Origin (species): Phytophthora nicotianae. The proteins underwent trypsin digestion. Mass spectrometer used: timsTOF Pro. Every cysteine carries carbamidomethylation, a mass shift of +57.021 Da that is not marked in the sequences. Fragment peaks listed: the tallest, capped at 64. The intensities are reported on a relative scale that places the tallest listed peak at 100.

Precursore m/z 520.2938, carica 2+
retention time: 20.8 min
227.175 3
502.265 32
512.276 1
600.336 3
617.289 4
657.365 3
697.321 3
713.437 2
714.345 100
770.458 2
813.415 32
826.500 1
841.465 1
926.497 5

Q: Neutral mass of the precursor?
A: The value is 1038.573 Da, the product of (m/z − 1.00728) and 2.

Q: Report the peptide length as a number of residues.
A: Number of residues: 9.

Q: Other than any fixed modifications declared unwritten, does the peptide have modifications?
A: None.

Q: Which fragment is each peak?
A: y4 = 502.265 | y5 +D = 617.289 | y6 +P = 714.345 | y7 +V = 813.415 | y8 +L = 926.497 | b2 +IL = 227.175 | y6-17 = 697.321

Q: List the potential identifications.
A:
- ILVPDPETR	99%

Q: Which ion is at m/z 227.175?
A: The peak at m/z 227.175 is assigned to b2, which represents the first 2 residues (IL), charge 1+.

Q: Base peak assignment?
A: The annotation at m/z 714.345 is y6, which stands for the last 6 residues (PDPETR), charge 1+.